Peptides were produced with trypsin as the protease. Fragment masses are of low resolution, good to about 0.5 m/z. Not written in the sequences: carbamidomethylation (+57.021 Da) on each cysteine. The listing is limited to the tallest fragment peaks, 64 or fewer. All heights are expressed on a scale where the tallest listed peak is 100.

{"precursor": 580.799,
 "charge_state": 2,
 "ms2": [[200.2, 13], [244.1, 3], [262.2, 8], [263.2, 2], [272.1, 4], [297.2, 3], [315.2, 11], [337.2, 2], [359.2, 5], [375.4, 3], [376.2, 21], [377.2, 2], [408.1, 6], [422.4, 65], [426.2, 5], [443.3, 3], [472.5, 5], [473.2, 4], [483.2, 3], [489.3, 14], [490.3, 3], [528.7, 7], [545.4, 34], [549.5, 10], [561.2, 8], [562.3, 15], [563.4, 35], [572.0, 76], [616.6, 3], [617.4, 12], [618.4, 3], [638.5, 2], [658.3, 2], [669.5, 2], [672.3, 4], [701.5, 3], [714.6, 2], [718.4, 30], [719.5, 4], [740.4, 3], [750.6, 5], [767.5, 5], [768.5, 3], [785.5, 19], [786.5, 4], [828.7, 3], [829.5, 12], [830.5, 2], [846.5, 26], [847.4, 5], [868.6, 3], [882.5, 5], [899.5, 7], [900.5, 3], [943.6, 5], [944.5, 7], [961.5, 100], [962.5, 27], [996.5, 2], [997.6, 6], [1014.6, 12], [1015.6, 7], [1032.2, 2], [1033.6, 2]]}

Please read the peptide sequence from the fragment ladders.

The neutral mass of the precursor (m/z 580.799, 2+) is 1159.583 Da.

From the C-terminus, the y series, with water plus one proton (19.018) as its origin:
y2 262.2: +243.2 = a gap consistent with D + K/Q, or E + N, or G + W, or R + S
y3 376.2: +114.0 = N
y4 489.3: +113.1 = L/I
y5 617.4: +128.1 = K/Q
y6 718.4: +101.0 = T
y7 846.5: +128.1 = K/Q
y8 961.5: +115.0 = D
From the last y ion up to MH+: 199.1 = a gap consistent with A + K/Q

From a start of one proton (1.007), the b ions read from the N-terminal end:
b2 200.2: +199.2 = a gap consistent with A + K/Q
b3 315.2: +115.0 = D
b4 443.3: +128.1 = K/Q
b6 672.3: +229.0 = a gap consistent with D + N, or K/Q + T
b7 785.5: +113.2 = L/I
b8 899.5: +114.0 = N
b9 1014.6: +115.1 = D
From: last b ion; to: whole peptide (MH+ - H2O); difference: 128.0 = K/Q

Partial sequence: [gap 199.2]D(K/Q)T(K/Q)LND(K/Q). I and L are not distinguished.

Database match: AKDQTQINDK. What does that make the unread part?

199.2 = AK (calculated 199.132)
Its calculated mass is 1159.583 Da, and the precursor gives 1159.583.

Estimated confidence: very high, 99%
Fragment assignments: 200.2: b2, 244.1: y2-H2O, 262.2: y2, 297.2: b3-H2O, 315.2: b3, 359.2: y3-NH3, 376.2: y3, 377.2: y3 isotope, 426.2: b4-NH3, 443.3: b4, 489.3: y4, 490.3: y4 isotope, 545.4: y9^2+, 572.0: precursor-H2O^2+, 617.4: y5, 618.4: y5 isotope, 672.3: b6, 718.4: y6, 719.5: y6 isotope, 767.5: b7-H2O, 785.5: b7, 786.5: b7 isotope, 829.5: y7-NH3, 830.5: y7-NH3 isotope, 846.5: y7, 847.4: y7 isotope, 882.5: b8-NH3, 899.5: b8, 900.5: b8 isotope, 943.6: y8-H2O, 944.5: y8-NH3, 961.5: y8, 962.5: y8 isotope, 996.5: b9-H2O, 1014.6: b9, 1015.6: b9 isotope